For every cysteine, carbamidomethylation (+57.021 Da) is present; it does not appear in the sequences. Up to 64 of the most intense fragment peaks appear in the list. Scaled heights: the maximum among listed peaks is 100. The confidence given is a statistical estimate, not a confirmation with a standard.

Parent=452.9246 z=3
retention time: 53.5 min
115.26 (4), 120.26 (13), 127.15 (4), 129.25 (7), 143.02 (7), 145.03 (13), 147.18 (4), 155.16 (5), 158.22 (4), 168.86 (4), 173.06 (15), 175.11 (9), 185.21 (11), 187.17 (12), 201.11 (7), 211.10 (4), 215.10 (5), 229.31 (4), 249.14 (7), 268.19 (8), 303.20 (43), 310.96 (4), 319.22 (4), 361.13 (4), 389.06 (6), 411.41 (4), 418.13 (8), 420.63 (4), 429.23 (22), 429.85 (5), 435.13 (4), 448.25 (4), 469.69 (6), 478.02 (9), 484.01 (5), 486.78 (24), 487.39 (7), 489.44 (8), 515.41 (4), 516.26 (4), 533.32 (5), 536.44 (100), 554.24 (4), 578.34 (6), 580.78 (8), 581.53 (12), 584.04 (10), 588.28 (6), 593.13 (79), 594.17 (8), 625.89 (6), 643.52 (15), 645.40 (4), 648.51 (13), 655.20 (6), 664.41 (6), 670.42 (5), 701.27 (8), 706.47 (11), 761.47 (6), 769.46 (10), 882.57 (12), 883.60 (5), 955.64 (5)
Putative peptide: ATLVDRLGLDGAR
Probability correct: 0.99
Matched intensity: 54%
Backbone bonds with an ion: 8 of 12
Order not shown by the fragments: D5-L7, G8-L9, G11-A12
Identified fragments: 145.03 -> a2+ | 155.16 -> b2-H2O+ | 173.06 -> b2+ | 175.11 -> y1+ | 268.19 -> b3-H2O+ | 303.20 -> y3+ | 418.13 -> y4+ | 429.23 -> y8++ or y12+++ | 486.78 -> y9++ | 536.44 -> y10++ | 584.04 -> y11-H2O++ | 588.28 -> y6+ | 593.13 -> y11++ | 643.52 -> y12++ | 769.46 -> b7+

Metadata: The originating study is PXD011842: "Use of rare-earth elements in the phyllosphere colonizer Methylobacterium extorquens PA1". The sample was sourced from Methylorubrum extorquens PA1. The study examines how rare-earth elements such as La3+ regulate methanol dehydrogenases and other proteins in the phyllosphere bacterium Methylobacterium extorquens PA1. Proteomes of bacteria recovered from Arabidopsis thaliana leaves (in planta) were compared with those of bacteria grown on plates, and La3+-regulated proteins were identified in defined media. Conditions of this sample: strain: PA1; material: bacterial cells. The proteins underwent trypsin digestion. The mass spectrometer used was Orbitrap Fusion, with HCD as the fragmentation method. MS2 resolution: low (0.5 m/z tolerance).